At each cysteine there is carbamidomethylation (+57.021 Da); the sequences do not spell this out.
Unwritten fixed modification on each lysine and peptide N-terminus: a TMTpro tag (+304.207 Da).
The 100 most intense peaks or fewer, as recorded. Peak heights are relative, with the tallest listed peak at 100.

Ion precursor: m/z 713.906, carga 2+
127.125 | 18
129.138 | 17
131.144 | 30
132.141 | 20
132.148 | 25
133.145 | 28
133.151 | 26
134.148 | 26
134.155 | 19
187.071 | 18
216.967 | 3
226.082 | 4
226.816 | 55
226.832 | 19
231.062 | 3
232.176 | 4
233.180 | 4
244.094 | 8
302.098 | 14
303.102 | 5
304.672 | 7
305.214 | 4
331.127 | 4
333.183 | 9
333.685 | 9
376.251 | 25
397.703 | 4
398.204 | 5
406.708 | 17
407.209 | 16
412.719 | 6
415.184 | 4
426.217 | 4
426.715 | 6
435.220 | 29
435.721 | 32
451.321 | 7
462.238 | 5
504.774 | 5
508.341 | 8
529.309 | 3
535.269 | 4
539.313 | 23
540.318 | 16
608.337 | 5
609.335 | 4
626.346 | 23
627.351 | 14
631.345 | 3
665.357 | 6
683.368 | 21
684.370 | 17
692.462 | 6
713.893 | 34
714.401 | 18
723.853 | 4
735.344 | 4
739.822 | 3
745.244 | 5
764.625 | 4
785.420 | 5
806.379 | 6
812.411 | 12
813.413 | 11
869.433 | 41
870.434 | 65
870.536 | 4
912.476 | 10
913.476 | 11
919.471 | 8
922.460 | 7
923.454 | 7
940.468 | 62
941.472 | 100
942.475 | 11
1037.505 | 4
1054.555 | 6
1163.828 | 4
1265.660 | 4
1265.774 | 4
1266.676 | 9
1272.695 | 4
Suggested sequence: DDAEALGK - 90%
Modifications: only the fixed ones
Elemental formula: C49[13C]14H105N11[15N]4O21
Theoretical neutral mass: 1425.7961 Da
Share of listed intensity explained: 22%
Bond coverage: 5 of 7
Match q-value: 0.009
Measured neutral mass: 1425.797 Da
Peak identities:
127.125  reporter
129.138  reporter
131.144  reporter
132.141  reporter
132.148  reporter
133.145  reporter
133.151  reporter
134.148  reporter
134.155  reporter
305.214  tag ion
451.321  y1+
508.341  y2+
535.269  b2+
692.462  y4+
735.344  b4+
806.379  b5+
919.471  b6+

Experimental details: The peptides result from digestion with trypsin. Instrument of acquisition: Orbitrap Fusion Lumos.